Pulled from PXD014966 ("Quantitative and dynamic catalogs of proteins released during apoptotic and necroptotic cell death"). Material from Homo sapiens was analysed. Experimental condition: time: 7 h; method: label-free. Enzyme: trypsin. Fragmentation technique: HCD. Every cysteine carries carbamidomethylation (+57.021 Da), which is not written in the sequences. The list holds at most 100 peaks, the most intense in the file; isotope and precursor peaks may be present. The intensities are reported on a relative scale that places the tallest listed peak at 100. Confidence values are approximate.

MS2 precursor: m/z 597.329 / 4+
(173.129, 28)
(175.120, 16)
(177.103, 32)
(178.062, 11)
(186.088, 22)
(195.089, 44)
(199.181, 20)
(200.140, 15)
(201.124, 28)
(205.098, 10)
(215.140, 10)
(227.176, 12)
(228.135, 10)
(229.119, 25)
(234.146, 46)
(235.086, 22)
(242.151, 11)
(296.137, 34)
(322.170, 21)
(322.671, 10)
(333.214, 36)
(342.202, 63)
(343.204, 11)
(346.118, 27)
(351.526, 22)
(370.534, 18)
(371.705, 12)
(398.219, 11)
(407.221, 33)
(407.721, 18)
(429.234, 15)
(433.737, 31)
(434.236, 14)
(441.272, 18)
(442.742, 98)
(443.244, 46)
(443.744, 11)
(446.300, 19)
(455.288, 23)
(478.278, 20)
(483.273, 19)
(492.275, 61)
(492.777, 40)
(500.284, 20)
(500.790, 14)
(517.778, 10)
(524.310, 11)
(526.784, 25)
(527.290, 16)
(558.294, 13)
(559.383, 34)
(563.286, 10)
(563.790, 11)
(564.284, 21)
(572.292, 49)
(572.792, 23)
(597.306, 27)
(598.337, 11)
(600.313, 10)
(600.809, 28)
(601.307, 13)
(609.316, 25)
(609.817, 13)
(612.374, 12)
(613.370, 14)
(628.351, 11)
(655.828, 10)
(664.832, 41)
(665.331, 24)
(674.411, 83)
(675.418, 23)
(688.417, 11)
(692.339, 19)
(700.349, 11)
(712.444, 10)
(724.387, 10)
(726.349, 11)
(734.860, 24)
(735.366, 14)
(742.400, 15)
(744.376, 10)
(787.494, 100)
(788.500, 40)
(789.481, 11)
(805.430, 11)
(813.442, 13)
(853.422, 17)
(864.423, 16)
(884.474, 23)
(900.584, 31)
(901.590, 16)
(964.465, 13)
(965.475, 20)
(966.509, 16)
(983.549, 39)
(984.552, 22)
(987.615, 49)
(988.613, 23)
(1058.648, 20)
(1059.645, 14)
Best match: GHTPLHVAAVCGQASLIDLLVSK
Reliability: confident, 99%
Other candidates: none in contention
Modified residues: only the fixed ones | Theoretical neutral mass: 2385.2839 Da | Species: Homo sapiens | Stretches of unproven order: G1-H2, P4-H6, S22-K23
Labelled peaks:
| m/z | ion |
|---|---|
| 173.129 | int(SL-CO) |
| 186.088 | int(GQ) |
| 195.089 | b2 |
| 199.181 | int(LI-CO) |
| 201.124 | int(SL) |
| 215.140 | y4-NH3++ |
| 227.176 | int(LI) |
| 229.119 | int(ID) |
| 234.146 | y2 |
| 242.151 | int(VAA) |
| 296.137 | b3 |
| 322.170 | b6++ |
| 322.671 | b6++ 13C |
| 333.214 | y3 |
| 342.202 | int(LID) |
| 343.204 | int(LID) 13C |
| 346.118 | int(CGQ) |
| 371.705 | b7++ |
| 398.219 | b8-H2O++ |
| 407.221 | b8++ |
| 407.721 | b8++ 13C |
| 429.234 | int(SLID) |
| 433.737 | b9-H2O++ |
| 434.236 | b9-H2O++ 13C |
| 441.272 | int(DLLV) |
| 442.742 | b9++ |
| 443.244 | b9++ 13C |
| 443.744 | b9++ 13C2 |
| 446.300 | y4 |
| 455.288 | int(LIDL) |
| 483.273 | b10-H2O++ |
| 492.275 | b10++ |
| 492.777 | b10++ 13C |
| 559.383 | y5 |
| 563.286 | b11-H2O++ |
| 563.790 | b11-H2O++ 13C |
| 572.292 | b11++ |
| 572.792 | b11++ 13C |
| 600.809 | b12++ |
| 601.307 | b12++ 13C |
| 613.370 | y12-H2O++ |
| 655.828 | b13-H2O++ |
| 664.832 | b13++ |
| 665.331 | b13++ 13C |
| 674.411 | y6 |
| 675.418 | y6 13C |
| 700.349 | b14++ |
| 724.387 | b7-H2O |
| 734.860 | b15-H2O++ |
| 735.366 | b15-H2O++ 13C |
| 742.400 | b7 |
| 787.494 | y7 |
| 788.500 | y7 13C |
| 813.442 | b8 |
| 884.474 | b9 |
| 900.584 | y8 |
| 901.590 | y8 13C |
| 983.549 | b10 |
| 984.552 | b10 13C |
| 987.615 | y9 |
| 988.613 | y9 13C |
| 1058.648 | y10 |
| 1059.645 | y10 13C |